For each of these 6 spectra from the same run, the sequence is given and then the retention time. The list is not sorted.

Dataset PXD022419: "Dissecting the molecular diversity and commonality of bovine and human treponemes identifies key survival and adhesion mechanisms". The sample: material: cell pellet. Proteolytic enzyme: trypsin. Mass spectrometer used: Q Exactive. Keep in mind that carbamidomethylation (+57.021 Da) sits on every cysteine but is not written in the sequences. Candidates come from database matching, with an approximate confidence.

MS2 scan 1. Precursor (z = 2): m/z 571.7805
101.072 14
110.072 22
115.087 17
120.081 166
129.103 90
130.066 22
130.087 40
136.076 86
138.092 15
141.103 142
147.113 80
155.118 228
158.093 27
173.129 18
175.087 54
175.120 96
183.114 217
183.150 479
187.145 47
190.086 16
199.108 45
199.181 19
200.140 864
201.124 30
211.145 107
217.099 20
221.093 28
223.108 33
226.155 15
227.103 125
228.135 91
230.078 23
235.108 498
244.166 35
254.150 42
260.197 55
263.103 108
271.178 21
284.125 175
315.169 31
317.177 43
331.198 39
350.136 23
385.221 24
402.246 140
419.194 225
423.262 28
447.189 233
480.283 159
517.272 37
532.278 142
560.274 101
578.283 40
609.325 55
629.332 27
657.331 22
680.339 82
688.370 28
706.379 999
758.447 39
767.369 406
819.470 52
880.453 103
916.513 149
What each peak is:
175.120 y1 +R
402.246 y3 +NI
517.272 y4 +D
680.339 y5 +Y
767.369 y6 +S
880.453 y7 +I
263.103 b2 +DF
158.093 y1-NH3
271.178 y2-NH3
385.221 y3-NH3
235.108 a2
120.081 imm(F)
136.076 imm(Y)
Ranking:
1. DFISYDNIR | 99%
Probably co-isolated: NIPIPEGYLK, charge 2, m/z 572.33; its peaks: y1 147.113, b2 228.135, y2 260.197, y3 423.262, y4 480.283, y5 609.325, y6 706.379, y8 916.513
Eluted at 52.0 min

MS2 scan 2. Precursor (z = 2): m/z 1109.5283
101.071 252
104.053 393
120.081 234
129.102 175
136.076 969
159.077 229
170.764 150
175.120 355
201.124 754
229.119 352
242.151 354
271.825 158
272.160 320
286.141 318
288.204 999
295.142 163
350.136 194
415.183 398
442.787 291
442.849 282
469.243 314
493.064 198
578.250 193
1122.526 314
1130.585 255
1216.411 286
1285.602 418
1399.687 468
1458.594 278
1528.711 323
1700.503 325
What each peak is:
175.120 y1 +R
288.204 y2 +I
1122.526 y8
1285.602 y9 +Y
229.119 b2 +DL
286.141 b3 +G
415.183 b4 +E
578.250 b5 +Y
201.124 a2
350.136 internal GEY
101.071 imm(Q)
136.076 imm(Y)
Ranking:
1. DLGEYLEIYNQYWQDIR | 99%
Eluted at 88.2 min

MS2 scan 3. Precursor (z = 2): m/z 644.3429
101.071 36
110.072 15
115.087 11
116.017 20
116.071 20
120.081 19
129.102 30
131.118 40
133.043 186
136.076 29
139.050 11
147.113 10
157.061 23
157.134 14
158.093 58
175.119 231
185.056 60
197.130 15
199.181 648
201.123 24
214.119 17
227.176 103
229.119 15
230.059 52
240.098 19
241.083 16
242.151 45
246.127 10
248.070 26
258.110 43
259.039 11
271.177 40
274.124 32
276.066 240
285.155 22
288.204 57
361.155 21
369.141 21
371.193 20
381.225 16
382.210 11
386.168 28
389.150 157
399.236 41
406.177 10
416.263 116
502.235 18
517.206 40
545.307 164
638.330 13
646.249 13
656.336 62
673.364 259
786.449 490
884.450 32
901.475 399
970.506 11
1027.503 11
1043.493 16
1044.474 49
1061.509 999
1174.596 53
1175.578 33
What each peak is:
175.119 y1 +R
288.204 y2 +L
416.263 y3 +Q
545.307 y4 +E
673.364 y5 +Q
786.449 y6 +L
901.475 y7 +D
1061.509 y8 +C
1174.596 y9 +I
227.176 b2 +II
502.235 b4 +CD
158.093 y1-NH3
271.177 y2-NH3
399.236 y3-NH3
656.336 y5-NH3
884.450 y7-NH3
1043.493 y8-H2O
1044.474 y8-NH3
199.181 a2
201.123 internal DL-CO
229.119 internal DL
240.098 internal QE-H2O
242.151 internal LQ
246.127 internal IC-CO
248.070 internal CD-CO
258.110 internal QE
274.124 internal IC
276.066 internal CD
371.193 internal LQE
386.168 internal QEQ
389.150 internal ICD
517.206 internal CDLQ
101.071 imm(Q)
133.043 imm(C(cam))
Ranking:
1. IICDLQEQLR | 99%
Eluted at 44.2 min

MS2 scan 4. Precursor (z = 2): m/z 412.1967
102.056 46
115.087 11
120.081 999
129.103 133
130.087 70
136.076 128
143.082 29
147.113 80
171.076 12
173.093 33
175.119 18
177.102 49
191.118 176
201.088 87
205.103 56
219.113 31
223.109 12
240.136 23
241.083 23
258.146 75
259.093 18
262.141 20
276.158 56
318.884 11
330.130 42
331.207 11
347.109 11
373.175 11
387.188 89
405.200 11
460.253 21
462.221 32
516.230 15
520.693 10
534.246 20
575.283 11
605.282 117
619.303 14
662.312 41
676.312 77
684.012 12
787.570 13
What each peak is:
147.113 y1 +K
276.158 y2 +E
405.200 y3 +E
534.246 y4 +E
605.282 y5 +A
676.312 y6 +A
219.113 b2 +FA
129.103 y1-H2O
130.087 y1-NH3
258.146 y2-H2O
387.188 y3-H2O
516.230 y4-H2O
191.118 a2
115.087 internal AA-CO
143.082 internal AA
173.093 internal AE-CO
201.088 internal AE
241.083 internal EE-H2O
259.093 internal EE
330.130 internal AEE
102.056 imm(E)
120.081 imm(F)
Ranking:
1. FAAEEEK | 99%
Eluted at 18.6 min

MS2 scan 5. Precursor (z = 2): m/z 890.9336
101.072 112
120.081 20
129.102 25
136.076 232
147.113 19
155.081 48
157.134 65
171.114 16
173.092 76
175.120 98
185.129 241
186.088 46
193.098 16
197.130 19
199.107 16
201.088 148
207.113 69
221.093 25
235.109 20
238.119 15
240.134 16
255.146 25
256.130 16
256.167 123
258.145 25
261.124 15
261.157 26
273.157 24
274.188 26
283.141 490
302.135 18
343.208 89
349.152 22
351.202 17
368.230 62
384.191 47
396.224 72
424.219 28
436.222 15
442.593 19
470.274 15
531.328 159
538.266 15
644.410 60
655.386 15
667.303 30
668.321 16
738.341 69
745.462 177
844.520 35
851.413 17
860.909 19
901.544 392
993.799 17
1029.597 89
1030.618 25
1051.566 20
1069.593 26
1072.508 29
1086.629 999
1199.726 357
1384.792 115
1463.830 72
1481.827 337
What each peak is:
147.113 y1 +K
261.157 y3 +GG
424.219 y4 +Y
538.266 y5 +N
667.303 y6 +E
738.341 y7 +A
851.413 y8 +L
185.129 b2 +LA
256.167 b3 +A
129.102 y1-H2O
157.134 a2
136.076 imm(Y)
Ranking:
1. LAAYYGAGYLAENYGGK | 99%
Eluted at 54.1 min

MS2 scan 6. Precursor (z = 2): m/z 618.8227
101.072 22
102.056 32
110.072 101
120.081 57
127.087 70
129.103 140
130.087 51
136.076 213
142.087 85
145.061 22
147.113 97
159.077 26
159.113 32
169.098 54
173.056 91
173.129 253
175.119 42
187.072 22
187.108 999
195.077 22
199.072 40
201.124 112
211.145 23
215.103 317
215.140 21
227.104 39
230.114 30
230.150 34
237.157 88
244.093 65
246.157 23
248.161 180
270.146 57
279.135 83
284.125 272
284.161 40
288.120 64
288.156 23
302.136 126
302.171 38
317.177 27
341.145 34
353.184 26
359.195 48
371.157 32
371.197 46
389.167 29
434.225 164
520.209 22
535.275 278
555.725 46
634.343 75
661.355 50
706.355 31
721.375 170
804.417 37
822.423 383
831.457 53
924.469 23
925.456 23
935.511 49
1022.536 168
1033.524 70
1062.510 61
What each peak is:
147.113 y1 +K
248.161 y2 +T
434.225 y4 +GE
535.275 y5 +T
634.343 y6 +V
721.375 y7 +S
822.423 y8 +T
935.511 y9 +I
1022.536 y10 +S
215.103 b2 +DV
302.136 b3 +S
129.103 y1-H2O
130.087 y1-NH3
230.150 y2-H2O
359.195 y3-H2O
804.417 y8-H2O
284.125 b3-H2O
187.108 a2
159.077 internal TG
173.129 internal SI-CO
187.072 internal GE
201.124 internal SI
215.140 internal IT
270.146 internal TSV-H2O
284.161 internal SIT-H2O
288.120 internal TGE
288.156 internal TSV
302.171 internal SIT
389.167 internal TGET
102.056 imm(E)
Ranking:
1. DVSITSVTGETK | 99%
Eluted at 41.8 min